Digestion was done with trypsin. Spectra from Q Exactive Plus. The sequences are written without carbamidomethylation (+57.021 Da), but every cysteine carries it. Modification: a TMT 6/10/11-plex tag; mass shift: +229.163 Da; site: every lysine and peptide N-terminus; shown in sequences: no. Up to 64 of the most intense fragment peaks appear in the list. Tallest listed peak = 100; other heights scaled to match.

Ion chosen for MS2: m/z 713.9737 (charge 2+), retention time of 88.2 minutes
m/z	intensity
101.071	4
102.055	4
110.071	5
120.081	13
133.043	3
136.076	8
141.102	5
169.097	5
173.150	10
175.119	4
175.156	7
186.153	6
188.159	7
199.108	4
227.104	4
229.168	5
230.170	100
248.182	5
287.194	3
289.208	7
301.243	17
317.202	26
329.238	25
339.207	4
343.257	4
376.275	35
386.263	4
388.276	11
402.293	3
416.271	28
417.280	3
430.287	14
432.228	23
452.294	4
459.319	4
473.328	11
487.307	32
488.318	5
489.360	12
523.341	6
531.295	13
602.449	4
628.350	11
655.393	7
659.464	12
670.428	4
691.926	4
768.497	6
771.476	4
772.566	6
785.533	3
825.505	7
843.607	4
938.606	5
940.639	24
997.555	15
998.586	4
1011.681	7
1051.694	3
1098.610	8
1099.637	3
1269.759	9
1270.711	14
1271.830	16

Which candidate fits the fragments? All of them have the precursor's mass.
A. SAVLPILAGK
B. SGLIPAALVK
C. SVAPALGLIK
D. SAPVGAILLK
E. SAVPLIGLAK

Which one? C, SVAPALGLIK.

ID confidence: 99%
Peak assignments: 230.170 (cleaved tag); 289.208 (a1+); 317.202 (b1+); 376.275 (y1+); 388.276 (a2+); 416.271 (b2+); 487.307 (b3+); 489.360 (y2+); 602.449 (y3+); 655.393 (b5+); 659.464 (y4+); 825.505 (b7+); 940.639 (y7+); 1011.681 (y8+)